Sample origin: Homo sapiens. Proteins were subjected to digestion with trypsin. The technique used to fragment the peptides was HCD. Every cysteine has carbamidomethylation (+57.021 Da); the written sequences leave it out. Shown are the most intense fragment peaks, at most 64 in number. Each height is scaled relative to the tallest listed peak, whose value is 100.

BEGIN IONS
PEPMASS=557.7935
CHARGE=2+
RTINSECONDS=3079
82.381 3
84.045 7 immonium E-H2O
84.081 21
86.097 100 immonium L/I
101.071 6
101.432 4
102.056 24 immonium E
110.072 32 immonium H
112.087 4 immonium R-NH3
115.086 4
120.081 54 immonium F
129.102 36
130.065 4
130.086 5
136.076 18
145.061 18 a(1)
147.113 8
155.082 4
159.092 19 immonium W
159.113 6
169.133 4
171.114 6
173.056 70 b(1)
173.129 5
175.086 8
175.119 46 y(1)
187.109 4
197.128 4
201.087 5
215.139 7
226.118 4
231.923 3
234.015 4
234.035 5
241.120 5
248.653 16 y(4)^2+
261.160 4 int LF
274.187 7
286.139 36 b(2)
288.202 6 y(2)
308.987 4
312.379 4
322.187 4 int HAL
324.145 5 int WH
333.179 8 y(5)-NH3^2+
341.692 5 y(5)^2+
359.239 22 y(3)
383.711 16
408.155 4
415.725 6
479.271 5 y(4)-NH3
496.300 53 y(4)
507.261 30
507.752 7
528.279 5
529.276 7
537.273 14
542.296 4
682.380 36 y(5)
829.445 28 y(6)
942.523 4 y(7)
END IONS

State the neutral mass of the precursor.
The neutral mass is 1113.572 Da, from (m/z − 1.00728) × 2.

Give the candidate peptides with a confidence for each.
(+43.01)-ELFWHALR 0.99

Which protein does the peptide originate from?
Deubiquitinating protein VCPIP1 (VCPIP1, Q96JH7), residues 232 to 239.

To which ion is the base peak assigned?
The ion immonium L/I accounts for m/z 86.097: the immonium ion of leucine or isoleucine.

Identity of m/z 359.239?
m/z 359.239 is labelled y(3), which refers to the last 3 residues (ALR), charge 1+.